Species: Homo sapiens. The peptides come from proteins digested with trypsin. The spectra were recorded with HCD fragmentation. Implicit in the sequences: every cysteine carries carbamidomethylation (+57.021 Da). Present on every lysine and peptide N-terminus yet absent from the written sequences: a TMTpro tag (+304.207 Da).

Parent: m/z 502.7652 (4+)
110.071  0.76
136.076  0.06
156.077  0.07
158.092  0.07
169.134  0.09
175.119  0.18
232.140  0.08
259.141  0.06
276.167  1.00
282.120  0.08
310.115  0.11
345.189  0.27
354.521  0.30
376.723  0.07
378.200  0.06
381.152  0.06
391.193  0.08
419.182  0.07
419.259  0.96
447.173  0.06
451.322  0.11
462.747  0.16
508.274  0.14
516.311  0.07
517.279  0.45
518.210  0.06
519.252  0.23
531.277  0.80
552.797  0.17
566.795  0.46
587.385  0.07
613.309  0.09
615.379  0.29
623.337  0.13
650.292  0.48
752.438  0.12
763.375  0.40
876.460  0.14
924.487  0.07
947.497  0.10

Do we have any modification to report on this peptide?
Yes, report deamidation on N5.

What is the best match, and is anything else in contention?
NPVHN(+0.98)GHALLMQDTR [high, 95%]

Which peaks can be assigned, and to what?
- 175.119: y_1+
- 276.167: y_2+
- 391.193: y_3+
- 519.252: y_4+
- 650.292: y_5+
- 763.375: y_6+
- 876.460: y_7+
- 947.497: y_8+
- 419.259: b_1+
- 516.311: b_2+
- 615.379: b_3+
- 752.438: b_4+
- 376.723: b_4++
- 924.487: b_6+
- 462.747: b_6++
- 531.277: b_7++
- 354.521: b_7+++
- 566.795: b_8++
- 378.200: b_8+++
- 623.337: b_9++
- 158.092: y_1-NH3+
- 259.141: y_2-NH3+
- 587.385: a_3+
- 310.115: internal-HN(+0.98)G
- 381.152: internal-N(+0.98)GHA
- 447.173: internal-HN(+0.98)GH
- 110.071: imm. H